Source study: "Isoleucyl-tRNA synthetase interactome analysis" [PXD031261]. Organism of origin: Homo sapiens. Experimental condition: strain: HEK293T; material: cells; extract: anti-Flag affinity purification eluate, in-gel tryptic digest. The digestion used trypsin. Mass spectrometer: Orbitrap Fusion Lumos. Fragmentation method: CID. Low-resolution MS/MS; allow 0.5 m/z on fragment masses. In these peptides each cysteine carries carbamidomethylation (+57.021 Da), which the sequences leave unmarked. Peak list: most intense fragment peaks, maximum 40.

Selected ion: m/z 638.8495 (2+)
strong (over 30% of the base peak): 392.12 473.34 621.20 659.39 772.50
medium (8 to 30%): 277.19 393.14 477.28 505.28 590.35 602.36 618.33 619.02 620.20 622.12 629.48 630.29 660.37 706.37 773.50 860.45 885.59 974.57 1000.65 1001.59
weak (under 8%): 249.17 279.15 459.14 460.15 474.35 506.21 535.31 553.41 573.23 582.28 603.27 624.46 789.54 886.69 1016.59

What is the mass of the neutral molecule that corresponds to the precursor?
Multiplying (m/z − 1.00728) by 2 gives a neutral mass of 1275.684 Da.

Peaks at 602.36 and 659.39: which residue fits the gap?
The observed gap, 57.03, agrees with the residue mass of glycine (G), 57.02.

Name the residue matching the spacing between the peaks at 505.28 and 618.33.
Subtraction gives 113.05, which matches the residue mass of leucine or isoleucine (L/I) (113.08).

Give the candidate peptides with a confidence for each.
LM[Dioxidation]DLLGEGLKR - 90%

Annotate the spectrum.
a_2: 249.17
b_2: 277.19
b_3: 392.12
b_3 13C: 393.14
y_4: 473.34
y_4 13C: 474.35
a_4: 477.28
b_4: 505.28
b_4 13C: 506.21
y_10++: 582.28
a_5: 590.35
y_5: 602.36
b_5: 618.33
y_6: 659.39
y_6 13C: 660.37
y_7: 772.50
y_7 13C: 773.50
y_8: 885.59
y_8 13C: 886.69
b_9: 974.57
y_9: 1000.65
y_9 13C: 1001.59

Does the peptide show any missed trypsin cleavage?
Count: 1. Location: after K10.

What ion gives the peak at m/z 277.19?
Ion b_2 is the peak at m/z 277.19: the first 2 residues (LM), charge 1+.